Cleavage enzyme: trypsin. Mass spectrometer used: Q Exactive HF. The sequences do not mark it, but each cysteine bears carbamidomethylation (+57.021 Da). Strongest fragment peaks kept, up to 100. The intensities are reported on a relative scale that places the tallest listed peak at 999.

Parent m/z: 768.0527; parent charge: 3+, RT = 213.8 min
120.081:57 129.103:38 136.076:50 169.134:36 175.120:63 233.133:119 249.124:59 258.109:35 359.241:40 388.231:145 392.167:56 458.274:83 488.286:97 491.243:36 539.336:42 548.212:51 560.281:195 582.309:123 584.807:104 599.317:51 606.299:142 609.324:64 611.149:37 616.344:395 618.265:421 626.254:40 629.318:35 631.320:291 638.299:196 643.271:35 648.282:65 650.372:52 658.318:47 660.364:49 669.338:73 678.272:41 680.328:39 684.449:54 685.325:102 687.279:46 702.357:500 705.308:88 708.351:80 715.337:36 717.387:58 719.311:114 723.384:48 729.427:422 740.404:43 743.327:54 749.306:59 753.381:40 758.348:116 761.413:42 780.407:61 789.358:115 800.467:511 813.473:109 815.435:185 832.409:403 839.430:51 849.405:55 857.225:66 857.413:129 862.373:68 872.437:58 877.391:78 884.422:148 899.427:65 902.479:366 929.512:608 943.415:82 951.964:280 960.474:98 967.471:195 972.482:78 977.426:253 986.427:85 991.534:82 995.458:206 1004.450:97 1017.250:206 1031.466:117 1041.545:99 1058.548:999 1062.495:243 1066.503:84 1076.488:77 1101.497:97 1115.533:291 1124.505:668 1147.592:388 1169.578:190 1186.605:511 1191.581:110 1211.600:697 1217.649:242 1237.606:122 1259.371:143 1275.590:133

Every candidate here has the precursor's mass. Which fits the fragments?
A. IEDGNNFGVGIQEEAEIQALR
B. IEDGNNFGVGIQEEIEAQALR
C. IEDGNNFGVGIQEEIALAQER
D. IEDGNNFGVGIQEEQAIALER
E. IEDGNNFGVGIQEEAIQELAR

The peptide is IEDGNNFGVGIQEEAIQELAR (E).

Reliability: 0.99
Ions assigned:
| m/z | ion |
|---|---|
| 175.120 | y1 |
| 359.241 | y3 |
| 488.286 | y4 |
| 616.344 | y5 |
| 729.427 | y6 |
| 800.467 | y7 |
| 929.512 | y8 |
| 1058.548 | y9 |
| 1186.605 | y10 |
| 643.271 | b6 |
| 599.317 | y5-NH3 |
| 1169.578 | y10-NH3 |
| 584.807 | y10-H2O++ |
| 626.254 | b6-NH3 |
| 986.427 | b10-NH3 |
| 120.081 | immonium F |